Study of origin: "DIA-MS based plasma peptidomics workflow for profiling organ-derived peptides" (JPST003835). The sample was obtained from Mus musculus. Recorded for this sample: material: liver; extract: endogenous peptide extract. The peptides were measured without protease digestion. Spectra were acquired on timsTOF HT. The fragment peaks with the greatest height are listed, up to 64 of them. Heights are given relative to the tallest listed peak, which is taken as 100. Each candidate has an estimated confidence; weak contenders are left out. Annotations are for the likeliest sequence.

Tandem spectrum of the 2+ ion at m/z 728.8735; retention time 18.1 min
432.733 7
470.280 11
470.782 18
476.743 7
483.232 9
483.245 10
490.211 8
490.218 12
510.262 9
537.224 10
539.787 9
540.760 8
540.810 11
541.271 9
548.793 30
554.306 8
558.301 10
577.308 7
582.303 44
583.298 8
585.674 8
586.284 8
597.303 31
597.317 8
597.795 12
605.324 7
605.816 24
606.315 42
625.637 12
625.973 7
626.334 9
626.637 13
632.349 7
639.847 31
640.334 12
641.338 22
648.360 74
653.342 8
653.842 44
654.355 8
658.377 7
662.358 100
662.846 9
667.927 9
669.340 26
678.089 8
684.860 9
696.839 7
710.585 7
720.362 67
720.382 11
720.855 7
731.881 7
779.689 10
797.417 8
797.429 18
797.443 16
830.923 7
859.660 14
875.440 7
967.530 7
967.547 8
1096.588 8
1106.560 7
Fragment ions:
* 662.358 = b_11++
* 720.362 = precursor-NH3++
* 653.842 = b_11-NH3++
* 582.303 = b_4
* 597.303 = b_10-NH3++
* 548.793 = b_9++
* 669.340 = b_5
* 605.816 = b_10++
* 641.338 = a_5
* 797.429 = b_6
* 483.232 = b_3
* 539.787 = b_9-H2O++
* 1096.588 = b_9
* 554.306 = a_4
* 490.211 = y_4
* 653.342 = b_11-H2O++
* 875.440 = y_8
* 967.530 = b_8
Assignment: RYYVSKGLENID
Estimated confidence: secure
Precursor mass error: -2.3 ppm
Intensity explained: 46%
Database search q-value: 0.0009
Protein: NADH dehydrogenase [ubiquinone] 1 alpha subcomplex subunit 1 (Ndufa1, O35683)
Precursor neutral mass: 1455.732 Da
Order taken from the database: R1-Y3, G7-L8